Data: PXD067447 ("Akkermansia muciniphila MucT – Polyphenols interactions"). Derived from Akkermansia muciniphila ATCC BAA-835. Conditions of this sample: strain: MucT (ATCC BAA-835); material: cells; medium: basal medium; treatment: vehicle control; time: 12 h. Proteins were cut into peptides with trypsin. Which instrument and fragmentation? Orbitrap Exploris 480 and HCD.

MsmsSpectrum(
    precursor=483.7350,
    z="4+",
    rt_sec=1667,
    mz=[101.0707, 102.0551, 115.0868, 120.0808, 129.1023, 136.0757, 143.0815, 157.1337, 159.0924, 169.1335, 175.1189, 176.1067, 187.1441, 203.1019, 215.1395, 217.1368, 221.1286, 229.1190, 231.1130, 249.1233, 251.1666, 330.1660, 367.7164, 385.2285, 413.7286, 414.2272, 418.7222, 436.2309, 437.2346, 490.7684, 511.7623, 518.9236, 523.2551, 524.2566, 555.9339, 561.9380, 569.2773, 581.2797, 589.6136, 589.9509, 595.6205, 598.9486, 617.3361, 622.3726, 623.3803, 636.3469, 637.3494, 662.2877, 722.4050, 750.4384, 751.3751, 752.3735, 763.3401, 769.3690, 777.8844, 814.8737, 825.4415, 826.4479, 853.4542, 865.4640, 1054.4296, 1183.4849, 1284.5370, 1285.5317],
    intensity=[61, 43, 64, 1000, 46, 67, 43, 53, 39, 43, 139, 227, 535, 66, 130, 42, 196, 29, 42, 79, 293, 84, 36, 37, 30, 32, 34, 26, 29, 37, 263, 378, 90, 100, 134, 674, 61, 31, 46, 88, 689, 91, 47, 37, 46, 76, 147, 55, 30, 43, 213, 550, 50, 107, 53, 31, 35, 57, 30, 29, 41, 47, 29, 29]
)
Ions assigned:
120.0808 Imm-F
595.6205 y15+++
561.9380 y14+++
518.9236 y13+++
251.1666 y4++
511.7623 y8++
221.1286 a2
175.1189 y1
769.3690 y13-NH3++
249.1233 b2
136.0757 Imm-Y
569.2773 y9++
777.8844 y13++
102.0551 Imm-E
231.1130 b2-H2O
159.0924 Imm-W
385.2285 y3-NH3
418.7222 y7++
Peptide: FTEGGFRDWGYDVARR (99%)
PTMs: none | Formula: C87H122N26O25 | Calculated mass: 1930.9074 Da | Precursor mass error: +1.8 ppm | Intensity explained: 52% | Bonds covered: 8 of 15 | Source protein: Isocitrate dehydrogenase [NADP] (Amuc_1880, B2UN83) | Organism: Akkermansia muciniphila | Measured neutral mass: 1930.911 Da